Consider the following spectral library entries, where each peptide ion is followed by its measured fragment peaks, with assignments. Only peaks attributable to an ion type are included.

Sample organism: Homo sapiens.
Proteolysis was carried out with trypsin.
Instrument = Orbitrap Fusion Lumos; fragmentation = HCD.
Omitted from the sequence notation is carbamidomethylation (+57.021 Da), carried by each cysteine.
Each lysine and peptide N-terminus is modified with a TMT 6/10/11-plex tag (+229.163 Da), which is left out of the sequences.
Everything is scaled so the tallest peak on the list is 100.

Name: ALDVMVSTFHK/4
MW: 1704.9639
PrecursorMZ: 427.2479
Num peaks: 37
110.071 10 imm. H
120.081 7 imm. F
161.092 1 int(ST-CO)
169.097 1 int(VS-H2O)
171.077 1 int(ST-H2O)
187.108 3 int(VS)
189.087 1 int(ST)
203.121 13 int(VM-CO)
230.171 19 intact tag
231.116 4 int(VM)
257.142 2 int(FH-CO)
257.172 32 y2(2+)
273.213 4 a1
285.135 3 int(FH)
300.137 1 int(MVS-H2O)
301.208 15 b1
318.147 2 int(MVS)
330.706 11 y3(2+)
372.225 2 y4-H2O(2+)
376.277 38 y1
381.230 5 y4(2+)
386.299 2 a2
414.293 14 b2
415.741 2 y5-H2O(2+)
424.747 16 y5(2+)
465.275 2 y6-H2O(2+)
474.281 10 y6(2+)
495.325 1 y2-H2O
513.336 34 y2
529.320 100 b3
539.801 3 y7(2+)
600.393 4 a4
628.388 23 b4
660.404 9 y3
759.428 4 b5
761.450 4 y4
848.483 6 y5
Assignment confidence: very strong, 99%

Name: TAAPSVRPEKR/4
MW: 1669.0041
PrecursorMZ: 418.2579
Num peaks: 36
158.092 8 y1-NH3
175.119 36 y1
230.170 58 intact tag
266.692 66 y2(2+)
303.222 7 a1
331.218 37 b1
338.552 8 y6(3+)
374.260 19 a2
379.740 27 y4(2+)
384.243 9 b2-H2O
399.914 21 y8(3+)
402.255 100 b2
413.756 11 precursor-H2O(4+)
414.007 10 precursor-H2O(4+) isotope
423.593 9 y9(3+)
445.296 19 a3
449.276 12 y5-NH3(2+)
456.777 9 b7(2+)
473.292 90 b3
498.811 21 y6-NH3(2+)
499.302 22 b10(3+)
505.303 43 b8(2+)
532.376 7 y2
542.327 65 y7-NH3(2+)
550.842 7 y7(2+)
569.829 33 b9(2+)
590.357 9 y8-H2O(2+)
590.853 57 y8-NH3(2+)
599.366 61 y8(2+)
626.372 13 y9-NH3(2+)
634.884 24 y9(2+)
657.378 16 b5
661.889 13 y10-NH3(2+)
670.401 37 y10(2+)
741.440 10 y4-NH3
758.470 9 y4
Assignment confidence: very strong, 99%

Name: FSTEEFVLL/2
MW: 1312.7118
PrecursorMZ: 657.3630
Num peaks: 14
120.081 47 imm. F
230.171 21 intact tag
245.186 15 y2
377.239 4 b1
464.272 4 b2
565.320 8 b3
666.368 3 a4
694.361 23 b4
795.411 10 a5
823.405 100 b5
942.477 19 a6
970.472 79 b6
1041.542 6 a7
1069.540 22 b7
Assignment confidence: very strong, 99%

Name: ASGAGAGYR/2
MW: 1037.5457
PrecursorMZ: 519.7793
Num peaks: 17
158.092 29 y1-NH3
175.118 100 y1
216.097 7 int(SGA)
230.169 94 intact tag
273.212 14 a1
301.207 32 b1
388.240 26 b2
488.302 11 a4
506.235 15 y5-NH3
510.775 44 precursor-H2O(2+)
516.298 56 b4
651.326 15 y7
701.382 7 b7
738.354 43 y8
836.447 36 a8
846.422 6 b8-H2O
864.425 43 b8
Assignment confidence: strong, 90%

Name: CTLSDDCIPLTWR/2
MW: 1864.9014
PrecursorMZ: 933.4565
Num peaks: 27
175.118 33 y1
211.144 9 int(IP)
230.169 100 intact tag
312.191 12 int(PLT)
344.173 10 y2-NH3
361.199 8 y2
362.205 25 a1
390.201 30 b1
445.220 14 y3-NH3
462.246 8 y3
463.248 12 a2
491.248 25 b2
604.333 23 b3
655.352 24 y5-NH3
672.380 41 y5
691.360 10 b4
806.388 40 b5
921.414 54 b6
945.491 77 y7
1053.442 16 a7
1060.519 53 y8
1081.442 52 b7
1166.535 14 a8
1194.527 42 b8
1262.580 28 y10
1375.651 18 y11
1476.702 27 y12
Assignment confidence: very strong, 99%

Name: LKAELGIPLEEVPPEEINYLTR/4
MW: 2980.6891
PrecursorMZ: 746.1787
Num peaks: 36
136.075 8 imm. Y
175.118 7 y1
183.148 11 int(IP-CO)
199.107 4 int(PE-CO)
211.144 9 int(IP)
227.102 8 int(PE)
230.169 6 intact tag
259.092 6 int(EE)
340.186 18 int(PLE)
356.145 6 int(PEE)
372.177 4 int(LEE)
450.798 5 b4(2+)
453.197 4 int(PPEE)
469.229 23 int(PLEE)
507.341 4 b5(2+)
535.852 49 b6(2+)
567.793 20 y9(2+)
592.394 100 b7(2+)
616.319 71 y10(2+)
640.923 8 b8(2+)
666.356 7 y5
697.464 21 b9(2+)
761.983 30 b10(2+)
779.440 9 y6
826.504 39 b11(2+)
876.046 4 b12(2+)
900.594 4 b4
908.488 12 y7
1013.670 5 b5
1037.521 12 y8
1070.693 19 b6
1134.577 38 y9
1155.787 7 a7
1183.778 36 b7
1214.614 4 y10-NH3
1231.628 54 y10
Assignment confidence: very strong, 99%